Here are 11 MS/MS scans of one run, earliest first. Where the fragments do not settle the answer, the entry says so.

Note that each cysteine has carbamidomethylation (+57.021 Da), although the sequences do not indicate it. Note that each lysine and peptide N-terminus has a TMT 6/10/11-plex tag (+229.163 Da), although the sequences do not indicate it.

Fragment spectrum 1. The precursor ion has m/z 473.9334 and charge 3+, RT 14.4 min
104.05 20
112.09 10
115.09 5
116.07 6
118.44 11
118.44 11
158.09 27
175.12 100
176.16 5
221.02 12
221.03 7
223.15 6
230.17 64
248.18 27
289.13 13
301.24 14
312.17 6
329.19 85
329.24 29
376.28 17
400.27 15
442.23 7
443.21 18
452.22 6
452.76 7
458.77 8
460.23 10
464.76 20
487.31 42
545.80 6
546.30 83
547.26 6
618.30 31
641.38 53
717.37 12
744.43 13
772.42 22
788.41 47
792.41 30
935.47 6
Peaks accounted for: no assignments
Peptide: not identified
Neutral mass: 1418.778 Da

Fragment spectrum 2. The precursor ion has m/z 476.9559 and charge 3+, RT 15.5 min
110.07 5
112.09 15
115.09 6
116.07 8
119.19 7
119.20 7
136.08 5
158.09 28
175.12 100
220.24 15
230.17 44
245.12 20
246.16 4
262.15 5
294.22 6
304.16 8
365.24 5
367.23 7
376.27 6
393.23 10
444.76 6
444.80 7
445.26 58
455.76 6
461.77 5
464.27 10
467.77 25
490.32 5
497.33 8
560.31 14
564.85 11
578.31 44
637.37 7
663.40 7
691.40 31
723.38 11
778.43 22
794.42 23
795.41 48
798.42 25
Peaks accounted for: y1 (175.12); y2 (304.16); b1^2 (294.22); y1-NH3 (158.09); Imm-R-NH3 (112.09); whole tag (230.17)
Peptide: KPEQALER [25%]
Neutral mass: 1427.846 Da

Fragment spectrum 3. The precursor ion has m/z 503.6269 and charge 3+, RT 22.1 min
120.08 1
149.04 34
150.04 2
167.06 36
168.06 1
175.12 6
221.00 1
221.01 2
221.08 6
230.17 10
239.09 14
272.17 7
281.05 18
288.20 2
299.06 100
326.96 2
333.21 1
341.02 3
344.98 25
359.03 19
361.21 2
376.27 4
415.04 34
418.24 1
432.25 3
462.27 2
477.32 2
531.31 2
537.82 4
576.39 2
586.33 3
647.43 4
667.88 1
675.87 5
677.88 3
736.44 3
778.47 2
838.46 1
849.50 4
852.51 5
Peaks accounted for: y1 (175.12); y5^2 (462.27); b4 (586.33); b6^2 (537.82); b8^2 (667.88); whole tag (230.17)
Peptide: GVAEMKPYR [30%]
Neutral mass: 1507.859 Da

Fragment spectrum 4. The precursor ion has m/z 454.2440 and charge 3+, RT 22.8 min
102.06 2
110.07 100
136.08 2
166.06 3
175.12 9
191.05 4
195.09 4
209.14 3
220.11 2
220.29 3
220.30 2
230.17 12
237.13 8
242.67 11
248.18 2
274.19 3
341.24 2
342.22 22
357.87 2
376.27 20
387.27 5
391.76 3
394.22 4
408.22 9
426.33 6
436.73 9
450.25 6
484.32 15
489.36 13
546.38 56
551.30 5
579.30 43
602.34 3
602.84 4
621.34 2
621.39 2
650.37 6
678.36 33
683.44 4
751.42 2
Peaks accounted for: no assignments
Peptide: unassigned
Neutral mass: 1359.710 Da

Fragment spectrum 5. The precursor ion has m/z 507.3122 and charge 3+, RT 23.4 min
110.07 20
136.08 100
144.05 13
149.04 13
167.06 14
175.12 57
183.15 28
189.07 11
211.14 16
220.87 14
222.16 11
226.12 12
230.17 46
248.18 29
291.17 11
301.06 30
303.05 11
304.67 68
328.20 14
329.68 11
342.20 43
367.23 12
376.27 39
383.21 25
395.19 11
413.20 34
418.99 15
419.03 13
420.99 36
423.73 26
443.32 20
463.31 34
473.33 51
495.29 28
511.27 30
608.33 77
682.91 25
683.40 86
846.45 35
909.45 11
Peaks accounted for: y1 (175.12); whole tag (230.17)
Peptide: TGETLSLGKR [35%]
Neutral mass: 1518.915 Da

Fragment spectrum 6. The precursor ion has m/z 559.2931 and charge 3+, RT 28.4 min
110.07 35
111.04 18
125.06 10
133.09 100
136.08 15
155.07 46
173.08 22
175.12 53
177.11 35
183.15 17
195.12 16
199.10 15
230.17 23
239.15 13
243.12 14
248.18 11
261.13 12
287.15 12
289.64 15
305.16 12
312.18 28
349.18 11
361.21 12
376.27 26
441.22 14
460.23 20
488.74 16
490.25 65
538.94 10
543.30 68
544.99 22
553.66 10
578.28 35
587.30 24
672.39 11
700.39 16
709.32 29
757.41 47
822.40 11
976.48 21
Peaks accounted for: no assignments
Peptide: no confident match
Neutral mass: 1674.857 Da

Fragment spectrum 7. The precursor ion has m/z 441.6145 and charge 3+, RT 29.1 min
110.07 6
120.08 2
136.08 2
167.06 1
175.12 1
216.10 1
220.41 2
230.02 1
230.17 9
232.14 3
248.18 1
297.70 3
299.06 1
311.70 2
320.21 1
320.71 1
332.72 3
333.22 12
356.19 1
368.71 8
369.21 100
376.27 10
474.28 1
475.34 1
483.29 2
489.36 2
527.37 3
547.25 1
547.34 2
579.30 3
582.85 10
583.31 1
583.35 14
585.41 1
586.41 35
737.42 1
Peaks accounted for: no assignments
Peptide: no peptide assigned
Neutral mass: 1321.822 Da

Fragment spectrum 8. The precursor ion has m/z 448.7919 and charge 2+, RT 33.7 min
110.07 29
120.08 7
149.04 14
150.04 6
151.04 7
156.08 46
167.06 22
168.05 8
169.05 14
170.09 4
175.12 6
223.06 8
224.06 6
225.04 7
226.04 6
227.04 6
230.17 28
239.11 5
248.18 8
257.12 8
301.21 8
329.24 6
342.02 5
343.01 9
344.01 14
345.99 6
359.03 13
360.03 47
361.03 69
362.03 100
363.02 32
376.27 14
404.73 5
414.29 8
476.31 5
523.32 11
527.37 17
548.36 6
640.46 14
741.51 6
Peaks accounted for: no assignments
Peptide: unidentified
Neutral mass: 895.569 Da

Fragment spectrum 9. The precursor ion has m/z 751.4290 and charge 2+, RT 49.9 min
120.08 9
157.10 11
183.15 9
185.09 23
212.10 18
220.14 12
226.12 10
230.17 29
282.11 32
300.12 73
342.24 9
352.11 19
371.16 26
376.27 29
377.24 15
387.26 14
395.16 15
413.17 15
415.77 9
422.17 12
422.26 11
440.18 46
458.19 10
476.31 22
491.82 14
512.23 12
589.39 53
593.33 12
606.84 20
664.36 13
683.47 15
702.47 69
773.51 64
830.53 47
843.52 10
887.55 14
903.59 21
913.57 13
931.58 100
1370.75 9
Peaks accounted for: no assignments
Peptide: unassigned
Neutral mass: 1500.843 Da

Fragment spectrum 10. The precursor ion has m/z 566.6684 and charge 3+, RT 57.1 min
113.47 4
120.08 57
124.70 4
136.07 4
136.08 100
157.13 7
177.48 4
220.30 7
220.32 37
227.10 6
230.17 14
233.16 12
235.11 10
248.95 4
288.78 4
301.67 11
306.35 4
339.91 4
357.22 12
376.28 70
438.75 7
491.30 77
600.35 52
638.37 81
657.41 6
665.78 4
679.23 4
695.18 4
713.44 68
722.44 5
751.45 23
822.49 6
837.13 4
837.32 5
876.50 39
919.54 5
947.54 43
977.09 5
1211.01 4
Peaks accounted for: y1 (376.28); y2 (491.30); y3 (638.37); y4 (751.45); y5 (822.49); b3 (600.35); b4 (713.44); b5 (876.50); b6 (947.54); a6 (919.54); int YA (235.11); Imm-F (120.08); Imm-Y (136.08); whole tag (230.17)
Peptide: LQELYALFDK [99%]
Neutral mass: 1696.983 Da

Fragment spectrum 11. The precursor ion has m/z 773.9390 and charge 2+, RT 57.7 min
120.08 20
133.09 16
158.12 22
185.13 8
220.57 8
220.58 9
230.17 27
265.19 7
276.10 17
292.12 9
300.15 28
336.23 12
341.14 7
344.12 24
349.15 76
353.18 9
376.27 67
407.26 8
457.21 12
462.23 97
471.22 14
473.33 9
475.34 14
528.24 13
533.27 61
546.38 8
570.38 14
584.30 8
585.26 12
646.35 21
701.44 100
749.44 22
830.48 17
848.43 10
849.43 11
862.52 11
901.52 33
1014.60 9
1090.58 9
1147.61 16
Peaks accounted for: no assignments
Peptide: no confident match
Neutral mass: 1545.863 Da

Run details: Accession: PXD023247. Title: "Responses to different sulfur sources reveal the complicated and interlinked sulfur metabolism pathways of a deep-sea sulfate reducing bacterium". Source species: Oceanidesulfovibrio marinus. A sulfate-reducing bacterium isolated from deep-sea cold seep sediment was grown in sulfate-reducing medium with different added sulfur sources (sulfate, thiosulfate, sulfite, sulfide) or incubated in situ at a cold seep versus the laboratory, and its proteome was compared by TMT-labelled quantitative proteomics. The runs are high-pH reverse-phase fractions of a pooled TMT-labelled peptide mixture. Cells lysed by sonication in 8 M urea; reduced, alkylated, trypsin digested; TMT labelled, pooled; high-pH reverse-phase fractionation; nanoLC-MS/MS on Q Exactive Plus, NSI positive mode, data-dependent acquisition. Sample details: run type: fraction series; strain: CS1; material: cells. The digestion used trypsin. Fragmentation by HCD; spectra measured on Q Exactive Plus.